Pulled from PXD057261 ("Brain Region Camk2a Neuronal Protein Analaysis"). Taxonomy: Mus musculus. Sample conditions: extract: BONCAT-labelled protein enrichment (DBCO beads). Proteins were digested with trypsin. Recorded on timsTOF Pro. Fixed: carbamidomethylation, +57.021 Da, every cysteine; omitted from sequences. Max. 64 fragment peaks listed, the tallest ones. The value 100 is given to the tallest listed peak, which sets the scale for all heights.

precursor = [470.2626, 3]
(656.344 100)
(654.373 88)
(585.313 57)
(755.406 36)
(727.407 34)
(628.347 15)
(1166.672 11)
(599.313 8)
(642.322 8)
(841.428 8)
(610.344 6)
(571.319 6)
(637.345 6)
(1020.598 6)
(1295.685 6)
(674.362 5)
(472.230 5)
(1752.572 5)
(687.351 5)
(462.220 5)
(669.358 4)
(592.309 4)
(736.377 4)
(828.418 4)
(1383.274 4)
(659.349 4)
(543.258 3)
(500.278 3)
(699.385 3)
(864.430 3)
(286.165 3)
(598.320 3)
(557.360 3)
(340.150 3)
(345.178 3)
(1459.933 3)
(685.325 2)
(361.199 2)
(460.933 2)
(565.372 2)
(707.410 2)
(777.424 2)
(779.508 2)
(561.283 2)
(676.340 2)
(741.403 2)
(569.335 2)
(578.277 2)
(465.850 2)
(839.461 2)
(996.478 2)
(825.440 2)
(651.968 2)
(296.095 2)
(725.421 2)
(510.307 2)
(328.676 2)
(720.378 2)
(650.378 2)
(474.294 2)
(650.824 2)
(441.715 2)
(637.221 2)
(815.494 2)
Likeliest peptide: IAREEGVPT[-18.0106]LWR
Estimated confidence: uncertain, 40%
Also possible: none of these [uncertain, 60%]
Precursor neutral mass: 1407.766 Da
Fragment annotation:
  328.676 b6(2+)
  361.199 y2
  571.319 a5
  599.313 b5
  628.347 a6
  637.345 y5-NH3
  654.373 y5
  656.344 b6
  727.407 a7
  755.406 b7
  1295.685 y11